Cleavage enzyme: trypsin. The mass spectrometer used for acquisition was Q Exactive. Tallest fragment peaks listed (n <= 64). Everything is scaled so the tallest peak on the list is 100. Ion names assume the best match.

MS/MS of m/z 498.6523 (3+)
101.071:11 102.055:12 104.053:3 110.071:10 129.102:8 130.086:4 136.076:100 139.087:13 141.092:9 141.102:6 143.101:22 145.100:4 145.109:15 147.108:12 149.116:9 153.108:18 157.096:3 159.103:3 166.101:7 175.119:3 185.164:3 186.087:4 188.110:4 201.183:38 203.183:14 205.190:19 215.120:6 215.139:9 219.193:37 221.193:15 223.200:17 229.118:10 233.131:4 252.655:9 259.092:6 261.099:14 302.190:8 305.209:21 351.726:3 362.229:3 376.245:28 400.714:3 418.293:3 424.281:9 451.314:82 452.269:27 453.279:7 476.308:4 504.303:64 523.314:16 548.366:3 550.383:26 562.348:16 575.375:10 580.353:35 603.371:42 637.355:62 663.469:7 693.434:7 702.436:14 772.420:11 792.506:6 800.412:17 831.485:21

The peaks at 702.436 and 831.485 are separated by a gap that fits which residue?
That is a gap of 129.049, so it matches glutamate (E) (residue mass 129.043).

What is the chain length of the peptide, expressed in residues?
8 amino acid residues.

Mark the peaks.
451.314 [y1 +K[iTRAQ8plex]] | 550.383 [y2 +V] | 663.469 [y3 +L] | 792.506 [y4 +E] | 376.245 [b1 +[iTRAQ8plex]-A] | 504.303 [b2 +Q] | 603.371 [b3 +V] | 702.436 [b4 +V] | 831.485 [b5 +E] | 476.308 [a2] | 575.375 [a3] | 101.071 [imm(Q)] | 102.055 [imm(E)] | 305.209 [whole tag]

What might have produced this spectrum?
[iTRAQ8plex]-AQVVELVK[iTRAQ8plex] (near certain)

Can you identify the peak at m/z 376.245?
At m/z 376.245: b1, corresponding to the first residue (A), charge 1+.

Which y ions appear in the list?
y1, y2, y3 and y4.